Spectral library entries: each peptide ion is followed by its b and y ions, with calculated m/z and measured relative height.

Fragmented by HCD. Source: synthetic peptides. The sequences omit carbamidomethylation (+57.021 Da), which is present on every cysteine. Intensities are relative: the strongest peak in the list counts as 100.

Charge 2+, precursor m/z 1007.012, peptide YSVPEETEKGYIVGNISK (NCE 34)
147.113 25 y1
234.145 60 y2
251.103 54 b2
518.293 43 y5
617.362 39 y6
719.383 20 y13 2+
730.446 13 y7
832.430 100 y15 2+
950.531 51 y9
1078.625 35 y10
1207.668 20 y11
1308.716 17 y12
1437.758 16 y13
1663.854 55 y15

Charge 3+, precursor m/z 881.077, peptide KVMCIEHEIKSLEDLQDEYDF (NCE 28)
166.086 100 y1
228.171 10 b2
281.113 94 y2
444.177 15 y3
514.239 25 b8 2+
632.326 12 b5
634.828 11 b10 2+
734.886 16 b12 2+
761.368 21 b6
799.407 44 b13 2+
856.921 60 b14 2+
898.427 22 b7
913.463 67 b15 2+
977.492 61 b16 2+
1027.470 24 b8
1035.006 51 b17 2+
1099.527 85 b18 2+
1140.554 33 b9
1181.059 21 b19 2+
1238.572 27 b20 2+

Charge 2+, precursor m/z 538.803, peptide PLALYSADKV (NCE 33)
118.086 10 y1
211.144 78 b2
246.181 35 y2
282.181 79 b3
361.208 17 y3
395.265 19 b4
432.245 11 y4
519.277 36 y5
558.329 7 b5
645.361 4 b6
682.341 48 y6
795.425 29 y7
831.425 11 b8
866.462 100 y8
979.546 41 y9

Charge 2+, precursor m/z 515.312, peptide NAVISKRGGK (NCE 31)
186.087 56 b2
285.156 62 b3
422.772 24 y8 2+
458.290 11 y9 2+
545.352 8 y5
632.384 60 y6
745.468 100 y7
844.536 47 y8

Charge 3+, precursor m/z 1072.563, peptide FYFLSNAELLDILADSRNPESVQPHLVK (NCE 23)
311.139 100 b2
458.207 100 b3
571.292 20 b4
593.377 19 y5
658.324 5 b5
702.391 6 y12 2+
721.436 5 y6
745.907 18 y13 2+
803.421 15 y14 2+
838.939 19 y15 2+
843.404 10 b7
895.481 13 y16 2+
952.023 22 y17 2+
1009.537 32 y18 2+
1042.028 5 b18 2+
1066.079 37 y19 2+
1085.530 10 b9
1122.621 33 y20 2+
1133.631 6 y10
1187.142 39 y21 2+
1222.661 21 y22 2+
1279.682 29 y23 2+
1323.198 78 y24 2+
1379.740 21 y25 2+
1426.725 6 b12
1453.275 24 y26 2+
1490.807 5 y13

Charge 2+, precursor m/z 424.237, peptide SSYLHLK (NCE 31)
147.113 79 y1
175.071 45 b2
260.197 37 y2
337.205 30 y5 2+
380.721 25 y6 2+
397.256 67 y3
510.340 83 y4
673.403 100 y5
760.435 32 y6

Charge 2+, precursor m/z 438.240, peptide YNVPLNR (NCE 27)
175.119 3 y1
250.153 6 y4 2+
278.114 72 b2
289.162 2 y2
299.687 2 y5 2+
377.182 6 b3
402.246 7 y3
474.235 1 b4
499.299 100 y4
587.319 1 b5
598.367 23 y5
712.410 9 y6

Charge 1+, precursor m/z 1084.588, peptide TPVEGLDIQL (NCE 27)
199.108 2 b2
260.160 10 y2
298.176 6 b3
373.245 3 y3
427.219 16 b4
484.240 13 b5
488.271 1 y4
597.324 31 b6
601.356 2 y5
658.377 7 y6
712.351 100 b7
787.420 14 y7
825.435 84 b8
886.488 3 y8
953.494 44 b9
983.541 4 y9

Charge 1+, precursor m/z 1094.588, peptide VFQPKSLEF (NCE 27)
247.144 3 b2
375.203 8 b3
600.350 4 b5
687.382 12 b6
720.393 100 y6
800.466 24 b7
848.451 5 y7
929.509 32 b8

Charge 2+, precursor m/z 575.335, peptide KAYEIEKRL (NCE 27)
200.139 11 b2
416.298 19 y3
475.769 43 y7 2+
509.788 13 b8 2+
511.287 38 y8 2+
545.341 22 y4
658.425 21 y5
734.372 15 b6
787.467 29 y6
950.531 100 y7
1021.568 79 y8

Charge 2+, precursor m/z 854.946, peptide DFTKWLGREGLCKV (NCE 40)
118.086 5 y1
246.181 34 y2
263.103 61 b2
364.150 22 b3
406.212 22 y3
576.317 6 y5
609.327 6 y10 2+
678.325 18 b5
705.360 6 y6
791.409 7 b6
861.461 8 y7
918.483 75 y8
1031.567 81 y9
1190.595 8 b10
1217.646 100 y10
1345.741 17 y11
1446.789 4 y12

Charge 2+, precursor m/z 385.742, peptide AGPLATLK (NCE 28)
129.066 10 b2
147.113 12 y1
226.119 3 b3
260.197 4 y2
321.713 100 y6 2+
350.224 12 y7 2+
361.245 5 y3
432.282 19 y4
545.366 22 y5
642.419 20 y6
699.440 10 y7

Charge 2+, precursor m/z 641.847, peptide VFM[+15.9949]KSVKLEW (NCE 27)
205.097 69 y1
247.144 39 b2
334.140 15 y2
394.180 21 b3
475.281 12 b8 2+
518.778 100 y8 2+
522.274 8 b4
539.802 90 b9 2+
575.319 21 y4
592.313 95 y9 2+
674.387 14 y5
708.375 27 b6
761.419 48 y6
836.470 11 b7
889.514 62 y7
949.554 34 b8
1036.550 41 y8
1078.597 35 b9

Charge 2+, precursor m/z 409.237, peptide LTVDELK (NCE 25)
147.113 4 y1
215.139 31 b2
260.197 12 y2
302.171 2 y5 2+
352.695 2 y6 2+
389.239 5 y3
429.234 2 b4
504.266 19 y4
558.277 2 b5
603.335 100 y5
704.383 80 y6